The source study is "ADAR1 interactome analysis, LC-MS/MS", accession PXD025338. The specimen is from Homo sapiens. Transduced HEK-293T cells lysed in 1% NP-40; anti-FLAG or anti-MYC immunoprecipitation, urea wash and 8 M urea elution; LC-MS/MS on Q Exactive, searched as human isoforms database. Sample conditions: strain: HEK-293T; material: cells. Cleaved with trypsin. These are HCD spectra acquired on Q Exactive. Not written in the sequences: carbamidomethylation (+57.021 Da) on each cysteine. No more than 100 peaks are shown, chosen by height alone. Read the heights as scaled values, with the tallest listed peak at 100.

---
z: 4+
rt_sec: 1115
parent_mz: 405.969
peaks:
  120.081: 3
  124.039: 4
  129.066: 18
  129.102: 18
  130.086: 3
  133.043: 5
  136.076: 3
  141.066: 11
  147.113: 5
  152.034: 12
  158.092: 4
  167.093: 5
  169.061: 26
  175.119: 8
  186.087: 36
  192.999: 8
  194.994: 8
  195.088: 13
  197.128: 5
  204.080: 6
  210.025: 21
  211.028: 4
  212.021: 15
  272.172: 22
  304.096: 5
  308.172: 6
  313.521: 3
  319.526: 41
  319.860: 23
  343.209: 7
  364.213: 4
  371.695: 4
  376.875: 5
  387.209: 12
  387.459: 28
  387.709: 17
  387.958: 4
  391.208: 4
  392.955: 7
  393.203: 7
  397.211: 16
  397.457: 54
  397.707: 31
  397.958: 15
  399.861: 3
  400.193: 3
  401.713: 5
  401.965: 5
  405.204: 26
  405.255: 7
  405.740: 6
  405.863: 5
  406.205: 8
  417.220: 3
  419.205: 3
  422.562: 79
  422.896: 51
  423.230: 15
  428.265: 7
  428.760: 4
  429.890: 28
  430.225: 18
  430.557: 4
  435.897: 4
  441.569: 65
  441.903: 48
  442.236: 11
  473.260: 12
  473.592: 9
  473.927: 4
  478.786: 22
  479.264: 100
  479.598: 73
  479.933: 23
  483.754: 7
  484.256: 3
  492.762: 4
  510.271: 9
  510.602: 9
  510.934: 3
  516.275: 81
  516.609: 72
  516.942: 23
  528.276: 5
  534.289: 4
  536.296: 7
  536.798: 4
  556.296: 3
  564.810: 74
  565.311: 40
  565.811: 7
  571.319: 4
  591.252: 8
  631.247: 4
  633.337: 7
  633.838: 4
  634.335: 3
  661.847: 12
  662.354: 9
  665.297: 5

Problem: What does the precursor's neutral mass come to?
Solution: The value is 1619.847 Da, the product of (m/z − 1.00728) and 4.

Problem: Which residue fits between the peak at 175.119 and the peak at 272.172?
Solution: With a residue mass of 97.053, proline (P) matches the gap of 97.053.

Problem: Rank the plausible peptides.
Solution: {"GQLGHGDTKRVEAPR": 0.99}

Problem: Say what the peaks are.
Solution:
- 479.264: y13 3+
- 422.562: y11 3+
- 564.810: y10 2+
- 479.598: y13 3+ isotope
- 441.569: y12 3+
- 422.896: y11 3+ isotope
- 441.903: y12 3+ isotope
- 319.526: y8 3+
- 565.311: y10 2+ isotope
- 186.087: b2
- 169.061: b2-NH3
- 479.933: y13 3+ 2nd isotope
- 319.860: y8 3+ isotope
- 272.172: y2
- 478.786: y8 2+
- 397.211: int VEAP
- 423.230: y11 3+ 2nd isotope
- 195.088: int GH
- 661.847: y12 2+
- 442.236: y12 3+ 2nd isotope
- 662.354: y12 2+ isotope
- 175.119: y1
- 428.265: y7 2+
- 565.811: y10 2+ 2nd isotope
- 536.296: y9 2+
- 343.209: y3
- 633.337: y11 2+
- 308.172: int LGH
- 167.093: int GH-CO
- 401.713: prec-NH3 4+
- 376.875: y10 3+
- 401.965: prec-NH3 4+ isotope
- 665.297: b7
- 571.319: y5
- 633.838: y11 2+ isotope
- 536.798: y9 2+ isotope
- 158.092: a2
- 364.213: y6 2+
- 556.296: y10-NH3 2+
- 634.335: y11 2+ 2nd isotope

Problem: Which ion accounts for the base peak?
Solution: m/z 479.264, ion y13 3+, the last 13 residues (LGHGDTKRVEAPR), charge 3+.

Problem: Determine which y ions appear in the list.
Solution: y1, y2, y3, y5, y6, y7, y8, y9, y10, y11, y12 and y13.

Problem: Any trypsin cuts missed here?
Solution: Cleavage was missed after K9 and R10, for a total of 2.

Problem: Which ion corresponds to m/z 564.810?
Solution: At m/z 564.810: y10 2+, corresponding to the last 10 residues (GDTKRVEAPR), charge 2+.